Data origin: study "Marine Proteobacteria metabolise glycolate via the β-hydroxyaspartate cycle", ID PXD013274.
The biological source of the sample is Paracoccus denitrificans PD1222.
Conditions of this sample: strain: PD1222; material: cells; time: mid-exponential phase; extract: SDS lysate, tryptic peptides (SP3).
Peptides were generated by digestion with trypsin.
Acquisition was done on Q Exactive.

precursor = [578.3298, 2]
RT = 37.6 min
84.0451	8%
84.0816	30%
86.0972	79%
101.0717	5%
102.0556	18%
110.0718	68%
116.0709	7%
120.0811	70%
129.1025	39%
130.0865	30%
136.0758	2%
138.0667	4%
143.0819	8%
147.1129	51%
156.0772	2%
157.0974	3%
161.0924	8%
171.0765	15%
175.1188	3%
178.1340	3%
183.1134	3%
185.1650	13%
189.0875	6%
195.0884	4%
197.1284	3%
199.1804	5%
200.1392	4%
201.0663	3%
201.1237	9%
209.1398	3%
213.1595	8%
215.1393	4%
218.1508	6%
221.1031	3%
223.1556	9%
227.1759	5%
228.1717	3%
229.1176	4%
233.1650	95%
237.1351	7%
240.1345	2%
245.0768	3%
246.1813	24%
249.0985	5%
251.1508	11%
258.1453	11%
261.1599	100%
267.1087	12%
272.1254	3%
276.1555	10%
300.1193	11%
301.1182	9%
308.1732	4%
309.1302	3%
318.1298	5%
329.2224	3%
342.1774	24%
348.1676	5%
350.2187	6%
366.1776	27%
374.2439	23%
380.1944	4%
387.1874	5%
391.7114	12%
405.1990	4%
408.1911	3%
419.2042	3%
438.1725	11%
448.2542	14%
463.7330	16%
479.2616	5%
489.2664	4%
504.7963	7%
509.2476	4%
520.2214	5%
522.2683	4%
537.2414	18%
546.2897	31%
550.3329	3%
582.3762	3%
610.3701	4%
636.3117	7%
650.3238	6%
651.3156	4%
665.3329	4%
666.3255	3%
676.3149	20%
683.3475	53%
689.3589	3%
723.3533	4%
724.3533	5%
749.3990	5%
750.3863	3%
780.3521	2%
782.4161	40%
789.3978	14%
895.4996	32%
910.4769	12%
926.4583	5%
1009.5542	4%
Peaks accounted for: 84.0451 Imm-E-H2O | 84.0816 Imm-K-NH3 | 86.0972 Imm-L/I | 102.0556 Imm-E | 110.0718 Imm-H | 120.0811 Imm-F | 129.1025 y1-H2O | 130.0865 y1-NH3 | 147.1129 y1 | 185.1650 int. IV-CO | 195.0884 int. HG | 199.1804 int. LI-CO | 201.1237 int. EV-CO | 209.1398 int. VH-CO | 213.1595 int. IV | 227.1759 int. LI | 228.1717 y2-H2O | 229.1176 int. EV | 233.1650 a2 | 237.1351 int. VH | 246.1813 y2 | 261.1599 b2 | 309.1302 int. HGN | 342.1774 y6++ | 350.2187 int. IVH | 374.2439 b3 | 391.7114 y7++ | 438.1725 int. HGNE | 448.2542 y8++ | 489.2664 y4 | 504.7963 y9++ | 546.2897 y5 | 582.3762 a5 | 610.3701 b5 | 665.3329 y6-H2O | 666.3255 y6-NH3 | 683.3475 y6 | 782.4161 y7 | 895.4996 y8 | 910.4769 b8 | 1009.5542 b9
Candidate peptides:
1) FLIVHGNEVK: 0.99
Monoisotopic mass: 1154.6448 Da
Error: +0.2 ppm
Explained intensity: 72%
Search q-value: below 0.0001
Protein match: Phosphoribosylformylglycinamidine synthase subunit PurL (purL, A1B943)
Residues: 350-359
Protein's organism: Paracoccus denitrificans
Neutral mass: 1154.645 Da